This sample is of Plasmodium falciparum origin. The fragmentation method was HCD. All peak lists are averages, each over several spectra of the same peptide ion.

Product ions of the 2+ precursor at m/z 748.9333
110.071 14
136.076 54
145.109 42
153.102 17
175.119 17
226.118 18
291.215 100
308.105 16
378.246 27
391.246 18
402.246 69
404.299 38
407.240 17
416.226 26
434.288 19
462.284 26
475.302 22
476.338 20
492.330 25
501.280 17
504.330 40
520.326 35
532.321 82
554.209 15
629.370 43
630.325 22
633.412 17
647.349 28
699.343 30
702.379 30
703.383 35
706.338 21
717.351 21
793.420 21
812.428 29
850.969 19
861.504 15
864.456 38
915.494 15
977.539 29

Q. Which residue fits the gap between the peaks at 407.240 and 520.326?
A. That is a gap of 113.086, so it matches leucine or isoleucine (L/I) (residue mass 113.084).

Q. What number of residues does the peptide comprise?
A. Residue count: 11.

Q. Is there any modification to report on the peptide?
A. Yes, it carries an iTRAQ 4-plex tag on the N-terminus.

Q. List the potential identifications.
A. (+144.10)-VYILAYLDNLR - 0.99

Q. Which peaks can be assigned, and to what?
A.
  175.119 y1
  402.246 y3
  793.420 y6
  864.456 y7
  977.539 y8
  407.240 b2
  520.326 b3
  633.412 b4
  492.330 a3
  136.076 immonium Y
  145.109 intact tag

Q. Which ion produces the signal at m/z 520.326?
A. For m/z 520.326, the assignment is b3: the first 3 residues (VYI), charge 1+.

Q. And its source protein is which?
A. NAD-dependent protein deacetylase Sir2B (Sir2B, Q8IKW2), residues 857 to 867.